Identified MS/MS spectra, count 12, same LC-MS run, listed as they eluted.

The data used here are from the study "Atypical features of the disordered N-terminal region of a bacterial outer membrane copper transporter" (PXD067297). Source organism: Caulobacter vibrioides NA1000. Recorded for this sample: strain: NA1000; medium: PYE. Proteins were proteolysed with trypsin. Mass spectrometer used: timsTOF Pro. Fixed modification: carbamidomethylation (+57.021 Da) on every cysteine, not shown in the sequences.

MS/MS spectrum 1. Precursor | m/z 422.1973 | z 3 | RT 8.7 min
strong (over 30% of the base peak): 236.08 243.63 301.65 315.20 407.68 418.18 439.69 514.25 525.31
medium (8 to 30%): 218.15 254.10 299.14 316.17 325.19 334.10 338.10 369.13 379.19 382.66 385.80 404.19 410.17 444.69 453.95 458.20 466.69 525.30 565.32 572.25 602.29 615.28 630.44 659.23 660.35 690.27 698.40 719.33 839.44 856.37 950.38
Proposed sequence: YRGHSM[+15.9949]SDPAK
Est. probability: 90%
PTMs: oxidation on M6
Precursor error: +2.7 ppm
Observed mass: 1263.570 Da
Peak labels:
| m/z | ion |
|---|---|
| 218.15 | y2 |
| 315.20 | y3 |
| 418.18 | b7^2+ |
| 466.69 | b8-18^2+ |
| 514.25 | b4 |
| 950.38 | b8 |

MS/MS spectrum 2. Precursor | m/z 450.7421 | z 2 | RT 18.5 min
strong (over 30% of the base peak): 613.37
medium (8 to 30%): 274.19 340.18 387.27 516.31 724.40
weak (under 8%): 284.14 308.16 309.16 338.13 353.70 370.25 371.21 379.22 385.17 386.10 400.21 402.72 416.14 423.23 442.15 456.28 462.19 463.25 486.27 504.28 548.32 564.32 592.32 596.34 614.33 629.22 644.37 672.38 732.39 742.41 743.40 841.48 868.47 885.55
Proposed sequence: SAEPEIVR
Est. probability: 99%
PTMs: none
Precursor error: -1.8 ppm
Observed mass: 899.470 Da
Peak labels:
| m/z | ion |
|---|---|
| 274.19 | y2 |
| 340.18 | internal PEI |
| 370.25 | y3-17 |
| 385.17 | b4 |
| 387.27 | y3 |
| 516.31 | y4 |
| 596.34 | y5-17 |
| 613.37 | y5 |
| 724.40 | y6-18 |
| 742.41 | y6 |

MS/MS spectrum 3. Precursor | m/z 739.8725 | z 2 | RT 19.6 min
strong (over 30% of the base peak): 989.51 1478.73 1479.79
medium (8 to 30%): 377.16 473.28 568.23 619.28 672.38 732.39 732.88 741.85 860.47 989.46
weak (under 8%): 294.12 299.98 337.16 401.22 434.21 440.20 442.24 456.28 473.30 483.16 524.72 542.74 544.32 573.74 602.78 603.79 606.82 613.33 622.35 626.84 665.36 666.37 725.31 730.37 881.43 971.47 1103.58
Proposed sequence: [-17.0265]-QHQIESTQAIGQR
Est. probability: 99%
PTMs: cyclisation to pyroglutamate on the N-terminus
Precursor error: +2.1 ppm
Observed mass: 1477.730 Da
Peak labels:
| m/z | ion |
|---|---|
| 377.16 | b3 |
| 473.28 | y4 |
| 544.32 | y5 |
| 606.82 | y11-18^2+ |
| 619.28 | b5 |
| 672.38 | y6 |
| 860.47 | y8 |
| 971.47 | y9-18 |
| 989.51 | y9 |
| 1478.73 | precursor |

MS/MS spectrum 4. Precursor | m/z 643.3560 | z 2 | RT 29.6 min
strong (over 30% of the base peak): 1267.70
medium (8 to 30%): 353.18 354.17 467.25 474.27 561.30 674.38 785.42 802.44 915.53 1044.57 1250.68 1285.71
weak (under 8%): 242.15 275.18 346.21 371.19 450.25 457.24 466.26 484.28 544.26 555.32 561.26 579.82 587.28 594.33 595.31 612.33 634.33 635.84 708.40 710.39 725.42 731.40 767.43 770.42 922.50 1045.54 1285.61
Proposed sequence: QIELQLSQAQK
Est. probability: 99%
PTMs: none
Precursor error: -4.9 ppm
Observed mass: 1284.697 Da
Peak labels:
| m/z | ion |
|---|---|
| 242.15 | b2 |
| 346.21 | y3 |
| 353.18 | b3-18 |
| 354.17 | b3-17 |
| 371.19 | b3 |
| 457.24 | y4-17 |
| 466.26 | b4-18 |
| 467.25 | b4-17 |
| 474.27 | y4 |
| 484.28 | b4 |
| 544.26 | y5-17 |
| 561.30 | y5 |
| 594.33 | b5-18 |
| 595.31 | b5-17 |
| 612.33 | b5 |
| 674.38 | y6 |
| 708.40 | b6-17 |
| 725.42 | b6 |
| 785.42 | y7-17 |
| 802.44 | y7 |
| 915.53 | y8 |
| 922.50 | b8-18 |
| 1044.57 | y9 |
| 1285.71 | precursor |

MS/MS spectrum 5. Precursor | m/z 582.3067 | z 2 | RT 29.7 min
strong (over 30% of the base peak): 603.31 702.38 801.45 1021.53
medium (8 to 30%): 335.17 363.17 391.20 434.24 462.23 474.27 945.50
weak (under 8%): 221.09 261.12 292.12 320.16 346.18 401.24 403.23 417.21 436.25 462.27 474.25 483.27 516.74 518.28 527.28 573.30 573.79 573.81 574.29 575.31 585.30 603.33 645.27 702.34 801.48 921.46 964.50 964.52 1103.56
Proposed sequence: AAGYVVEAIDR
Est. probability: 99%
PTMs: none
Precursor error: +0.5 ppm
Observed mass: 1162.599 Da
Peak labels:
| m/z | ion |
|---|---|
| 221.09 | internal GY |
| 320.16 | internal GYV |
| 335.17 | a4 |
| 363.17 | b4 |
| 391.20 | internal AGYV |
| 403.23 | y3 |
| 434.24 | a5 |
| 462.23 | b5 |
| 474.25 | y8-17^2+ |
| 474.27 | y4 |
| 573.30 | precursor-18^2+ |
| 573.79 | precursor-17^2+ |
| 585.30 | y5-18 |
| 603.31 | y5 |
| 702.38 | y6 |
| 801.45 | y7 |
| 964.52 | y8 |
| 1021.53 | y9 |

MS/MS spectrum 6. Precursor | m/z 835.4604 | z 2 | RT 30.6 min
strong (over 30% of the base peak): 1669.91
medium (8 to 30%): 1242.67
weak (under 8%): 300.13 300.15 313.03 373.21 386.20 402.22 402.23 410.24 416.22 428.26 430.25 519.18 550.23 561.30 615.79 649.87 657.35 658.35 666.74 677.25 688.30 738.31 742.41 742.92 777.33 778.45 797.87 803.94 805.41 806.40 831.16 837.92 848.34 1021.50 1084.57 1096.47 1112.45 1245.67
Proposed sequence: GELKPSTLVSPGDTIR
Est. probability: 90%
PTMs: none
Precursor error: +1.0 ppm
Observed mass: 1668.906 Da
Peak labels:
| m/z | ion |
|---|---|
| 300.15 | b3 |
| 410.24 | b4-18 |
| 561.30 | y5 |
| 658.35 | y6 |
| 1242.67 | y12 |
| 1669.91 | precursor |

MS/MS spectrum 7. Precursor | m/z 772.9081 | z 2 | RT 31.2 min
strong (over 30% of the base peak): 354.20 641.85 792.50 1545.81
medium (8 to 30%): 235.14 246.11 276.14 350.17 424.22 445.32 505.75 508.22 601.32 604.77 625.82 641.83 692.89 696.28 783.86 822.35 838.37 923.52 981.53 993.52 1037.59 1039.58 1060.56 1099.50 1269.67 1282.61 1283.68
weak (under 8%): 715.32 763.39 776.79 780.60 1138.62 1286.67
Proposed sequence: YVSGTNMTFVGLKK
Est. probability: 99%
PTMs: none
Precursor error: -3.4 ppm
Observed mass: 1543.802 Da
Peak labels:
| m/z | ion |
|---|---|
| 235.14 | a2 |
| 246.11 | internal SGT |
| 350.17 | b3 |
| 445.32 | y4 |
| 641.85 | y12^2+ |
| 792.50 | y7 |
| 923.52 | y8 |
| 1037.59 | y9 |
| 1138.62 | y10 |

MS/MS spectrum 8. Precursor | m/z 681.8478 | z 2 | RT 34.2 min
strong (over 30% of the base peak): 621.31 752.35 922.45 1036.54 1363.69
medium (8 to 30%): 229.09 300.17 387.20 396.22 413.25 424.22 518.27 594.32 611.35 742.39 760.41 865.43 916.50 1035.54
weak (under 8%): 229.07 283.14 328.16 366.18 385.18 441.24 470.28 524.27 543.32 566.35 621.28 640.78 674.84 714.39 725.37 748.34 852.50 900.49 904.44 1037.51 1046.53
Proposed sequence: GGNVLGLMPHPDR
Est. probability: 99%
PTMs: none
Precursor error: -4.7 ppm
Observed mass: 1361.681 Da
Peak labels:
| m/z | ion |
|---|---|
| 229.09 | b3 |
| 300.17 | a4 |
| 328.16 | b4 |
| 387.20 | y3 |
| 413.25 | a5 |
| 424.22 | b5-17 |
| 441.24 | b5 |
| 518.27 | y9^2+ |
| 524.27 | y4 |
| 594.32 | b7-17 |
| 611.35 | b7 |
| 621.31 | y5 |
| 714.39 | a8 |
| 725.37 | b8-17 |
| 742.39 | b8 |
| 752.35 | y6 |
| 865.43 | y7 |
| 904.44 | y8-18 |
| 922.45 | y8 |
| 1035.54 | y9 |

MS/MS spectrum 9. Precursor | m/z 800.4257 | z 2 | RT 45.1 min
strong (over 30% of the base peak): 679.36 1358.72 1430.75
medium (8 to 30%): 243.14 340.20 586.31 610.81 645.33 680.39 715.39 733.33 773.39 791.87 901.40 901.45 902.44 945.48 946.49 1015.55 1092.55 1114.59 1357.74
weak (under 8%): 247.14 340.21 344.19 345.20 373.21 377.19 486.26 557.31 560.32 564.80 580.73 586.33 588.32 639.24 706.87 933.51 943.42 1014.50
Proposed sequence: EIPFVLGAQQDGLGR
Est. probability: 90%
PTMs: none
Precursor error: -3.0 ppm
Observed mass: 1598.837 Da
Peak labels:
| m/z | ion |
|---|---|
| 557.31 | y11^2+ |
| 586.33 | b5 |
| 645.33 | y6 |
| 679.36 | y13^2+ |
| 773.39 | y7 |
| 901.45 | y9 |
| 1357.74 | y13 |

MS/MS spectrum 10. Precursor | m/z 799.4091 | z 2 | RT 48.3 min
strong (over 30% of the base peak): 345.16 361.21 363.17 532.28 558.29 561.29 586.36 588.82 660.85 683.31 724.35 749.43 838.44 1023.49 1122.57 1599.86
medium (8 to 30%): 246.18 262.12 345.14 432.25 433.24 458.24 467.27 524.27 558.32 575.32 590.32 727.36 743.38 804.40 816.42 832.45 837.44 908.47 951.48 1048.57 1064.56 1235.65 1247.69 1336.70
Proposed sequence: FNTLVDALYEADVK
Est. probability: 99%
PTMs: none
Precursor error: +0.1 ppm
Observed mass: 1596.804 Da
Peak labels:
| m/z | ion |
|---|---|
| 246.18 | y2 |
| 262.12 | b2 |
| 345.16 | b3-18 |
| 361.21 | y3 |
| 363.17 | b3 |
| 432.25 | y4 |
| 458.24 | b4-18 |
| 558.29 | b5-17 |
| 561.29 | y5 |
| 575.32 | b5 |
| 724.35 | y6 |
| 743.38 | b7-18 |
| 837.44 | y7 |
| 908.47 | y8 |
| 1023.49 | y9 |
| 1122.57 | y10 |
| 1235.65 | y11 |
| 1336.70 | y12 |

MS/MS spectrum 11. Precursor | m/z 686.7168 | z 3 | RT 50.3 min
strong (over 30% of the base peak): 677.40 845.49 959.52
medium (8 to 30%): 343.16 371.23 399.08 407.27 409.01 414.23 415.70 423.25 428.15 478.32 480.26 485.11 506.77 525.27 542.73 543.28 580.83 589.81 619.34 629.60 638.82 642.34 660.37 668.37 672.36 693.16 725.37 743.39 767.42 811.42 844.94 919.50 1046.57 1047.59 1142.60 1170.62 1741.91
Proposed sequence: VSIAVSDLNLSNPAQAALFK
Est. probability: 90%
PTMs: none
Precursor error: +6.2 ppm
Observed mass: 2057.129 Da
Peak labels:
| m/z | ion |
|---|---|
| 343.16 | internal DLN |
| 371.23 | b4 |
| 407.27 | y3 |
| 423.25 | y8^2+ |
| 480.26 | y9^2+ |
| 660.37 | y6-17 |
| 672.36 | b7 |
| 677.40 | y6 |
| 767.42 | b8-18 |
| 845.49 | y8 |
| 959.52 | y9 |
| 1046.57 | y10 |
| 1142.60 | y11-17 |
| 1741.91 | y17-17 |

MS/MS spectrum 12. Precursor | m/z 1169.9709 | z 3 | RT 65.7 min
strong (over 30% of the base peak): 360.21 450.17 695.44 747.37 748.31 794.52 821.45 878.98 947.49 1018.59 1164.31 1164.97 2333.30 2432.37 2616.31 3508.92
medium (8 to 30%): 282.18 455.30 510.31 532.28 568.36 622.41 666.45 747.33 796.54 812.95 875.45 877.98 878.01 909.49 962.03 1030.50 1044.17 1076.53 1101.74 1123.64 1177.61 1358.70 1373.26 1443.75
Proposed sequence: LVQIIGAVVDIEFDGALPAILNAVETVNTATGQR
Est. probability: 90%
PTMs: none
Precursor error: -2.2 ppm
Observed mass: 3506.891 Da
Peak labels:
| m/z | ion |
|---|---|
| 282.18 | internal ALP |
| 360.21 | y3 |
| 532.28 | y5 |
| 695.44 | b7 |
| 747.37 | y7 |
| 794.52 | b8 |
| 877.98 | y17^2+ |
| 947.49 | y9 |
| 1076.53 | y10 |
| 1164.31 | precursor-17^3+ |
| 2333.30 | b23 |
| 2432.37 | b24 |